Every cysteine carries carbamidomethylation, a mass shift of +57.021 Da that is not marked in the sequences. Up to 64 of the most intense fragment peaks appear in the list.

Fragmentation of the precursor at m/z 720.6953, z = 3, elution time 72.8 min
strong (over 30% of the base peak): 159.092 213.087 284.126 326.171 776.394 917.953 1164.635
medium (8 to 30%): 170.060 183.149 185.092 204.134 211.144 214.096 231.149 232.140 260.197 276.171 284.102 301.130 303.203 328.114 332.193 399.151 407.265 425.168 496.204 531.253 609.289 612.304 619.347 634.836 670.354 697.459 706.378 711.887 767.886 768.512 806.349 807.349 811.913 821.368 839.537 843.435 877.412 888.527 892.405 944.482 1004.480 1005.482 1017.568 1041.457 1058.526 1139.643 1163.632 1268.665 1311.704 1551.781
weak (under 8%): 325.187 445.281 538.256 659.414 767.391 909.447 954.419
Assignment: LPDPDAPDAPLNTHSPDFLK, very strong, 98%
Elemental formula: C97H146N24O32
Calculated mass: 2159.0535 Da
Matched intensity: 65%
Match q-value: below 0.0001
Protein: Glutathione S-transferase, C-terminal domain (Pden_1834, A1B337)
Neutral mass: 2159.064 Da
Fragment annotation: {"internal-PD": 213.087, "y14^2": 776.394, "internal-PDA": 284.126, "b3": 326.171, "y17^2": 917.953, "y6": 706.378, "internal-SP": 185.092, "b9": 892.405, "a2": 183.149, "internal-DPD": 328.114, "y17^3": 612.304, "y11": 1268.665, "internal-PDPDA": 496.204, "y5": 619.347, "y11^2": 634.836, "y15^2": 811.913, "y12^2": 670.354, "y3": 407.265, "y7": 843.435, "b2": 211.144, "internal-DPDA": 399.151, "b8": 821.368, "b6": 609.289, "y9": 1058.526, "y3^2": 204.134, "y8": 944.482, "y14": 1551.781, "y2": 260.197, "y14-NH3^2": 767.886, "b17^2": 877.412, "internal-PDPD": 425.168, "y14-H2O^2": 767.391, "y17-NH3^2": 909.447, "internal-PLN": 325.187, "b5": 538.256}
Probably mixed in: WNGGGEAAPLALVGK (2+), giving b2 301.130, y3 303.203, y7 697.459, y9 839.537, y13 1139.643

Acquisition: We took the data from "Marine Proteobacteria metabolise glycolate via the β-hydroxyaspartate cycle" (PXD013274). Source species: Paracoccus denitrificans PD1222. Sample conditions: strain: PD1222; material: cells; time: mid-exponential phase; extract: SDS lysate, tryptic peptides (SP3). Cleavage enzyme: trypsin. The instrument was Q Exactive.